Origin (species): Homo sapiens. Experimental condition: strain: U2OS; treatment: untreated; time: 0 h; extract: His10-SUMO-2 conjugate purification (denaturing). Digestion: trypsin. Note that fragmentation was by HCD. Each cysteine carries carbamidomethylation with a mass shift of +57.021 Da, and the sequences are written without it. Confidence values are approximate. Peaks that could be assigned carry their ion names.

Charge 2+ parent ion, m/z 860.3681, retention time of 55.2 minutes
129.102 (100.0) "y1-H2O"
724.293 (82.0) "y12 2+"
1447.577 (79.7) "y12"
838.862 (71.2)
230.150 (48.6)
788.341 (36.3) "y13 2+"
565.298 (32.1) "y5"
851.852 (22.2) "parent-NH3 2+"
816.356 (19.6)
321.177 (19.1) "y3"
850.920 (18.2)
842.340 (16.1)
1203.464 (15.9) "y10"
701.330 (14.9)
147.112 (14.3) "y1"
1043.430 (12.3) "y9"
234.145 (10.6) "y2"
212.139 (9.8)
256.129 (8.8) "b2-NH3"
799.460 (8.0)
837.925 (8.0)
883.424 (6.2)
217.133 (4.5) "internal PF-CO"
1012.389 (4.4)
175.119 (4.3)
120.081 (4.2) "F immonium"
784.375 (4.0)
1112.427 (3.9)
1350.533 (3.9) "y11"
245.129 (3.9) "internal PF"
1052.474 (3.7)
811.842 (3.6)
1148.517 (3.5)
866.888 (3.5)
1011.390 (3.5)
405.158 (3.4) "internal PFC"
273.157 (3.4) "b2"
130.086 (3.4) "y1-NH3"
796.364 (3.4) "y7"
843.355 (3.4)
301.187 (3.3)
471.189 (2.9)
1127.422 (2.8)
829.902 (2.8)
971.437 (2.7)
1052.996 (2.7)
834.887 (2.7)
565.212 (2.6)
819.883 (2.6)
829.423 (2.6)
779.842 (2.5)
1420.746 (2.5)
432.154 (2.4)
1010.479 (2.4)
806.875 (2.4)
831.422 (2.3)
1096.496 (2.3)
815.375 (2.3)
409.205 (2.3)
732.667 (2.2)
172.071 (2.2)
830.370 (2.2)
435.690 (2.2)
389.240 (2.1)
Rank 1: (carb)-TKPFCCSACPFSSK
ID confidence: 99%
PTMs: carbamylation on the N-terminus
Calculated mass: 1718.7215 Da
Error: +0.1 ppm
Cleavages seen: 10 of 13
Source protein: Activity-dependent neuroprotector homeobox protein (ADNP, Q9H2P0)
Observed mass: 1718.722 Da